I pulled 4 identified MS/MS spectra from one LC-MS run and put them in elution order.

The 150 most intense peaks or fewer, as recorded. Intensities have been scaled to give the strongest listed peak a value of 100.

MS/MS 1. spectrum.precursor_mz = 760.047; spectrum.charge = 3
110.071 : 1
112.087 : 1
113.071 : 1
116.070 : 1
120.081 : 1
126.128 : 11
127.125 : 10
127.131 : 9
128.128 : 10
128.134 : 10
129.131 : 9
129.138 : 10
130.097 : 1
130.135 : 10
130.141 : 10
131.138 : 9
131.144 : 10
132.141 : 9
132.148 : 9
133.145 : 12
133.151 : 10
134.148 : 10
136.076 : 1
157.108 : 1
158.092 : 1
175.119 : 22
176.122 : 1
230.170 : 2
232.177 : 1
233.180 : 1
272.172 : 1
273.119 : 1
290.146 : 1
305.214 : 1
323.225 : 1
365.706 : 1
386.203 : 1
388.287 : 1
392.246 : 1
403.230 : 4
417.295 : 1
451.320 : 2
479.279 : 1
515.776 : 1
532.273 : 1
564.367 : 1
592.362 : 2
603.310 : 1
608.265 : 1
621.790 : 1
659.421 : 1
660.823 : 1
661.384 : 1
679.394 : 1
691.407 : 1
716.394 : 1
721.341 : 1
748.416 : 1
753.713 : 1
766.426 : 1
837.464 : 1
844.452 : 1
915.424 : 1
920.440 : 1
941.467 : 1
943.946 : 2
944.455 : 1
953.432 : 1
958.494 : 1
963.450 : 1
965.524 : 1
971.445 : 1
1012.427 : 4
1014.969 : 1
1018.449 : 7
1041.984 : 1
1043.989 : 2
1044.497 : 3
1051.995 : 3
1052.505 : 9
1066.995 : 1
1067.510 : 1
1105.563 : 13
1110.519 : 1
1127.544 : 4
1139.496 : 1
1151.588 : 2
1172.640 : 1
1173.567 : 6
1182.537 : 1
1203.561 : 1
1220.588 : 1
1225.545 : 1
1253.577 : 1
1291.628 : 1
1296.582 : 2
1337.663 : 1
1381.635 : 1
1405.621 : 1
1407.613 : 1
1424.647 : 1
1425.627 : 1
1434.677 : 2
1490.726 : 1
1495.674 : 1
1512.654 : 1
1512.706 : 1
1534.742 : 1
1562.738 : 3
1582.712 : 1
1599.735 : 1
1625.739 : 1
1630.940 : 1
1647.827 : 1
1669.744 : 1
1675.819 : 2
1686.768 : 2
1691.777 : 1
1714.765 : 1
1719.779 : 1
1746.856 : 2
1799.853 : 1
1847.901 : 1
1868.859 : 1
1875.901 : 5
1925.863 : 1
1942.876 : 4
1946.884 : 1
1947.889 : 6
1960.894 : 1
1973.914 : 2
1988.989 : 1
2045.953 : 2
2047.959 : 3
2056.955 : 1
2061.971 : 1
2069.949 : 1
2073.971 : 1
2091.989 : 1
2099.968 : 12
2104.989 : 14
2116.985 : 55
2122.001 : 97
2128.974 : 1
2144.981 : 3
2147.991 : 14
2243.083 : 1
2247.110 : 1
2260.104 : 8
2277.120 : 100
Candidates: {"[TMTpro]-SSLSSAQADFNQLAELDR plus a sodium ion in place of a proton (+21.982 Da), site not determined": "high"}
Annotated peaks: imm(R-NH3) 112.087, imm(F) 120.081, tag reporter 126.128, tag reporter 127.125, tag reporter 127.131, tag reporter 128.128, tag reporter 128.134, tag reporter 129.131, tag reporter 129.138, tag reporter 130.135, tag reporter 130.141, tag reporter 131.138, tag reporter 131.144, tag reporter 132.141, tag reporter 132.148, tag reporter 133.145, tag reporter 133.151, tag reporter 134.148, y1-H2O 157.108, y1-NH3 158.092, y1 175.119, y1 isotope 176.122, y2-NH3 273.119, y2 290.146, intact tag 305.214, y3-NH3 386.203, b1 392.246, y3 403.230, b2 479.279, y4 532.273, a3 564.367, b3 592.362, y5 603.310, y10++ 621.790, b4-H2O 661.384, b4 679.394, y6 716.394, y12++ 721.341, b5-H2O 748.416, b5 766.426, b6 837.464, y7 844.452, y8-NH3 941.467, y17++ 943.946, y17++ isotope 944.455, y8 958.494, b7 965.524, y9 1105.563, b9 1173.567, y10-NH3 1225.545, y11-NH3 1296.582, y12-NH3 1424.647, b11 1434.677, y13-NH3 1495.674, y13 1512.706, a12 1534.742, b12 1562.738, y14-NH3 1582.712, y14 1599.735, a13 1647.827, y15-NH3 1669.744, b13 1675.819, y15 1686.768, b14 1746.856, y16 1799.853, a15 1847.901, y17-H2O 1868.859, b15 1875.901, b16 1988.989

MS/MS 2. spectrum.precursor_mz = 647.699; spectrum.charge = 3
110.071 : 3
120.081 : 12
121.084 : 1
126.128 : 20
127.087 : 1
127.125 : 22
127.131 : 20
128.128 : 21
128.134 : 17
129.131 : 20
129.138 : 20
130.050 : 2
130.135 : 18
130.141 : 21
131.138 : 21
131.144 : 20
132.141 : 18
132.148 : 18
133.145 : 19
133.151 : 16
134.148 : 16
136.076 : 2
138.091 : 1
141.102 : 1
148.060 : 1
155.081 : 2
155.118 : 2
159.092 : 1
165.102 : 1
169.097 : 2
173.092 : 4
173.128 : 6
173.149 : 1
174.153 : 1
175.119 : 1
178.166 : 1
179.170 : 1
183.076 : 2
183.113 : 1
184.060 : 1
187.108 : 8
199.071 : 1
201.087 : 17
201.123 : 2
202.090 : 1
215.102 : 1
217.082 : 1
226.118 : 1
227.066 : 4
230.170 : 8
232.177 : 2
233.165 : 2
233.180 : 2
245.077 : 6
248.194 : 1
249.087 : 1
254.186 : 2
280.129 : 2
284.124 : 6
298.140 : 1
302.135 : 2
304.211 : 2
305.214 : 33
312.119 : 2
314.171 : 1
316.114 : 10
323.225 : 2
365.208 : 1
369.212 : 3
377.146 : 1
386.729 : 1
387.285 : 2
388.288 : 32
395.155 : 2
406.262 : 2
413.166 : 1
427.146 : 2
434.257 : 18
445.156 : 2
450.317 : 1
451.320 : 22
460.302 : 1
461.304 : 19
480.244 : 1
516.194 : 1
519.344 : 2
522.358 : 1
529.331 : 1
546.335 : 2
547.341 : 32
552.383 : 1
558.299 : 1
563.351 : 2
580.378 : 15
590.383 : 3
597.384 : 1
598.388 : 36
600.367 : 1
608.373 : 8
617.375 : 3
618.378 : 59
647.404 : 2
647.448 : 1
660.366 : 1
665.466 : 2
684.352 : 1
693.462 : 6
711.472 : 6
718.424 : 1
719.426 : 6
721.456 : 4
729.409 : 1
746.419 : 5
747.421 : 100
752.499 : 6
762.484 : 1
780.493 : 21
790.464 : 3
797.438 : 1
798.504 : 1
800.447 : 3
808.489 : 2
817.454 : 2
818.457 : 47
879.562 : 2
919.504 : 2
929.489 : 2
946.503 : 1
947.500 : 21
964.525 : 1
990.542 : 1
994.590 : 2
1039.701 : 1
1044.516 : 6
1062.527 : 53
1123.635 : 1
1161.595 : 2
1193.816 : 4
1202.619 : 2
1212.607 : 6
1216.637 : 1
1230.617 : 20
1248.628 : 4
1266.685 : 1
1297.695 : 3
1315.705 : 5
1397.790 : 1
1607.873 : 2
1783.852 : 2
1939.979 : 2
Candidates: {"[TMTpro]-ELAEAEDVS[Dehydrated]IFK[TMTpro]": "high"}
Modifications: a TMTpro tag on the N-terminus, dehydration on S9 and a TMTpro tag on K12 | Theoretical neutral mass: 1940.0752 Da | Share of listed intensity explained: 82% | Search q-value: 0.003
Annotated peaks: imm(F) 120.081, imm(F) isotope 121.084, tag reporter 126.128, tag reporter 127.125, tag reporter 127.131, tag reporter 128.128, tag reporter 128.134, tag reporter 129.131, tag reporter 129.138, tag reporter 130.135, tag reporter 130.141, tag reporter 131.138, tag reporter 131.144, tag reporter 132.141, tag reporter 132.148, tag reporter 133.145, tag reporter 133.151, tag reporter 134.148, VS[Dehydrated]-CO internal 141.102, S[Dehydrated]I-CO internal 155.118, S[Dehydrated]I-H2O internal 165.102, VS[Dehydrated] internal 169.097, AE-CO internal 173.092, AE-H2O internal 183.076, S[Dehydrated]I internal 183.113, DV-CO internal 187.108, AE internal 201.087, AE internal isotope 202.090, DV internal 215.102, ED-CO internal 217.082, ED-H2O internal 227.066, ED internal 245.077, DVS[Dehydrated] internal 284.124, intact tag 305.214, LAE internal 314.171, AED internal 316.114, a1 406.262, EDVS[Dehydrated] internal 413.166, b1 434.257, EAED internal 445.156, y1 451.320, a2 519.344, b2-H2O 529.331, b2 547.341, y2-H2O 580.378, a3 590.383, y2 598.388, b3-H2O 600.367, b3 618.378, y3-H2O 693.462, y3 711.472, a4 719.426, b4-H2O 729.409, b4 747.421, y4-H2O 762.484, y4 780.493, a5 790.464, b5-H2O 800.447, b5 818.457, y5 879.562, a6 919.504, b6-H2O 929.489, b6 947.500, y6 994.590, b7-H2O 1044.516, b7 1062.527, y7 1123.635, b8 1161.595, a9 1202.619, b9-H2O 1212.607, b9 1230.617

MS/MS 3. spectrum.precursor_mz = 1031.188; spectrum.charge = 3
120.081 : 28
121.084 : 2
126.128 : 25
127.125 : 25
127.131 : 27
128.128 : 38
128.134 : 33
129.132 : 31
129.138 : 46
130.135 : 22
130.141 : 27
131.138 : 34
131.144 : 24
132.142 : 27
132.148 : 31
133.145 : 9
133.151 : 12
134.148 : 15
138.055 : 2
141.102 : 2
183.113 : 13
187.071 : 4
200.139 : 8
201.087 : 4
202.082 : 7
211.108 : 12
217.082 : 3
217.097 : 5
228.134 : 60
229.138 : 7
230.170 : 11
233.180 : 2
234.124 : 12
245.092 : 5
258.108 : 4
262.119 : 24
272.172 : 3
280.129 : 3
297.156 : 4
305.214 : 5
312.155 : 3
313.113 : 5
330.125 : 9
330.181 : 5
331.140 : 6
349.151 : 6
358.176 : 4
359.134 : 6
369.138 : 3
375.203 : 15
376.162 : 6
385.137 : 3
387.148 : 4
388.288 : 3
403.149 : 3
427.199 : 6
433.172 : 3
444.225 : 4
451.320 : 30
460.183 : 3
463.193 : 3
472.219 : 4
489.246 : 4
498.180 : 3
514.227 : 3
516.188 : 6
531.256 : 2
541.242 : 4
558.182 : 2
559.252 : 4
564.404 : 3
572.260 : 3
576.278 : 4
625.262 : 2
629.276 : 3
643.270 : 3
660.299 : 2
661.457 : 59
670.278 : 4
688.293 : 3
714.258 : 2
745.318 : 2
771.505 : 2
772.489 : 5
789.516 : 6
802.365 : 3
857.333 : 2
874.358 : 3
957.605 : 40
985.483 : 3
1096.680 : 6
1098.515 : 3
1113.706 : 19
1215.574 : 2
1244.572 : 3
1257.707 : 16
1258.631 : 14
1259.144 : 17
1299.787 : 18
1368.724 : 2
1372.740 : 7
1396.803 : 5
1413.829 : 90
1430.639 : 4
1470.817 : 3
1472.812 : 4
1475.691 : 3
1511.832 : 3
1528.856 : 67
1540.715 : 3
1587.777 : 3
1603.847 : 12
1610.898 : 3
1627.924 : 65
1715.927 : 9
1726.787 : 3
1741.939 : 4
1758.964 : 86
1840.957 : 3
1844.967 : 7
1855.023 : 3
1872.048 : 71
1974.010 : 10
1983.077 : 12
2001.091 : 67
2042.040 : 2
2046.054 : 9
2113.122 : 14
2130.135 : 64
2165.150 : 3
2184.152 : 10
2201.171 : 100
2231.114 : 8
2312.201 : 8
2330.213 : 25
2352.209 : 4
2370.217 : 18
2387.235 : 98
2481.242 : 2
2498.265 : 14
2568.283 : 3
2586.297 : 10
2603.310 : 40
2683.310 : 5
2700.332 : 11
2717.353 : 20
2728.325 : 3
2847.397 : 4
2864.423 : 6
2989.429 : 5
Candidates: {"LNFNSEGEAEELMVDNWRPAQPLK[TMTpro]": "very high"}
Modifications: a TMTpro tag on K24 | Theoretical neutral mass: 3090.5405 Da | Share of listed intensity explained: 85% | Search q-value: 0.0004 | Protein match: Carbonic anhydrase 2 (Ca2, P27139) | Protein positions: 228-251
Annotated peaks: imm(F) 120.081, imm(F) isotope 121.084, tag reporter 126.128, tag reporter 127.125, tag reporter 127.131, tag reporter 128.128, tag reporter 128.134, tag reporter 129.132, tag reporter 129.138, tag reporter 130.135, tag reporter 130.141, tag reporter 131.138, tag reporter 131.144, tag reporter 132.142, tag reporter 132.148, tag reporter 133.145, tag reporter 133.151, tag reporter 134.148, EG internal 187.071, a2 200.139, EA internal 201.087, NS internal 202.082, b2-NH3 211.108, SE internal 217.082, b2 228.134, b2 isotope 229.138, NF-CO internal 234.124, GEA internal 258.108, NF internal 262.119, PAQ internal 297.156, intact tag 305.214, FNS-H2O internal 331.140, FNS internal 349.151, b3-NH3 358.176, b3 375.203, NFN internal 376.162, SEGE internal 403.149, y1 451.320, MVDN internal 460.183, NFNS internal 463.193, b4-NH3 472.219, b4 489.246, b5-NH3 559.252, y2 564.404, DNWR internal 572.260, b5 576.278, y3 661.457, b6-NH3 688.293, b7-NH3 745.318, y4-H2O 771.505, y4-NH3 772.489, y4 789.516, b8-NH3 874.358, y6 957.605, y7-NH3 1096.680, y7 1113.706, y8 1299.787, y9-NH3 1396.803, y9 1413.829, y10-NH3 1511.832, y10 1528.856, y11-NH3 1610.898, y11 1627.924, y12-NH3 1741.939, y12 1758.964, y13-NH3 1855.023, y13 1872.048, y14-H2O 1983.077, y14 2001.091, y15-NH3 2113.122, y15 2130.135, y16-NH3 2184.152, y16 2201.171, y17-H2O 2312.201, y17 2330.213, y18-NH3 2370.217, y18 2387.235, y19-H2O 2498.265, y20-NH3 2586.297, y20 2603.310, y21-NH3 2700.332, y21 2717.353, y22-NH3 2847.397, y22 2864.423

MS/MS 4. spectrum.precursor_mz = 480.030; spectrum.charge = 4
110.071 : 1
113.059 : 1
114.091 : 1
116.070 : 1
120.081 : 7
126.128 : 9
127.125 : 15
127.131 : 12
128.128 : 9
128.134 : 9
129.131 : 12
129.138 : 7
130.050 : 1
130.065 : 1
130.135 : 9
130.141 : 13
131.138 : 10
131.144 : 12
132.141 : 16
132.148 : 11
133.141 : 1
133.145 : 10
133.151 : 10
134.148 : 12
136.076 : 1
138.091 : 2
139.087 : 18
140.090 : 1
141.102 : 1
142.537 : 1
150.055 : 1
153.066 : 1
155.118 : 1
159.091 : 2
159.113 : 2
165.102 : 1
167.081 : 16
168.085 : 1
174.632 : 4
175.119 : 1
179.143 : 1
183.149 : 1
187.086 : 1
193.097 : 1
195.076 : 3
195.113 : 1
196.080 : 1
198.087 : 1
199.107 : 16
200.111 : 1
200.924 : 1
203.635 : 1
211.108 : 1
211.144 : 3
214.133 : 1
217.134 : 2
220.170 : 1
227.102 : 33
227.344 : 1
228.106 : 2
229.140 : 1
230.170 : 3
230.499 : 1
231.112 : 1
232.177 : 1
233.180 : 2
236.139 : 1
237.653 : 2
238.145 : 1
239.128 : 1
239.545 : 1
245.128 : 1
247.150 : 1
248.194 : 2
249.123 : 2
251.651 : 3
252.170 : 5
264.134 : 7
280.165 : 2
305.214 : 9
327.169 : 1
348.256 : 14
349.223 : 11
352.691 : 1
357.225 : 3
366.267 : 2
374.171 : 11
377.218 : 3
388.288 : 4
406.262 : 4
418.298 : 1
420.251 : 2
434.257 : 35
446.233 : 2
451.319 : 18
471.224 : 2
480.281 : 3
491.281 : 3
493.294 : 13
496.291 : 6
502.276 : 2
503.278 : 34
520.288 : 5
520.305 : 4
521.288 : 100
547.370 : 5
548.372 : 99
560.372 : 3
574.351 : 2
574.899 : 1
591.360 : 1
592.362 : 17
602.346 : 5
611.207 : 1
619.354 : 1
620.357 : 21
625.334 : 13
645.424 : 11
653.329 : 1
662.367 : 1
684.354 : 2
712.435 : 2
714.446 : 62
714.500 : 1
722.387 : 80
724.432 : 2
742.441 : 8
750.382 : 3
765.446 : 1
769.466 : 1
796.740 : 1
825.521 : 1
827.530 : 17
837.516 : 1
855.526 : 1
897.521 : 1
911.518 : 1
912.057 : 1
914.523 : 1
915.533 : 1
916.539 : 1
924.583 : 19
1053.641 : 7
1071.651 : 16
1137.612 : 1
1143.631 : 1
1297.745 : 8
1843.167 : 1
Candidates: {"[TMTpro]-ESVPEFPLS[Dehydrated]PPK[TMTpro]": "high"}
Modifications: a TMTpro tag on the N-terminus, dehydration on S9 and a TMTpro tag on K12 | Theoretical neutral mass: 1916.0904 Da | Share of listed intensity explained: 76% | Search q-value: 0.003
Annotated peaks: imm(F) 120.081, tag reporter 126.128, tag reporter 127.125, tag reporter 127.131, tag reporter 128.128, tag reporter 128.134, tag reporter 129.131, tag reporter 129.138, tag reporter 130.135, tag reporter 130.141, tag reporter 131.138, tag reporter 131.144, tag reporter 132.141, tag reporter 132.148, tag reporter 133.141, tag reporter 133.145, tag reporter 133.151, tag reporter 134.148, S[Dehydrated]P-CO internal 139.087, S[Dehydrated]P-CO internal isotope 140.090, S[Dehydrated]P internal 167.081, S[Dehydrated]P internal isotope 168.085, PL-CO internal 183.149, PP internal 195.113, PE-CO internal 199.107, PE-CO internal isotope 200.111, PL internal 211.144, FP-CO internal 217.134, PE internal 227.102, PE internal isotope 228.106, FP internal 245.128, S[Dehydrated]PP internal 264.134, PLS[Dehydrated] internal 280.165, intact tag 305.214, PEF internal 374.171, PLS[Dehydrated]P internal 377.218, a1 406.262, b1 434.257, y1 451.319, PEFP internal 471.224, a2 493.294, b2-H2O 503.278, b2 521.288, y2 548.372, a3 592.362, b3-H2O 602.346, b3 620.357, y3 645.424, PEFPLS[Dehydrated] internal 653.329, y4 714.446, y5 827.530, y6 924.583, y7-H2O 1053.641, y7 1071.651, y9 1297.745

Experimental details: Sample organism: Rattus norvegicus. Recorded for this sample: material: hippocampus; time: young adult (8 weeks old at start); tmt mix: ethanol gavage and water gavage rats; fraction: 18. Digested with trypsin. The mass spectrometer used for acquisition was Q Exactive HF.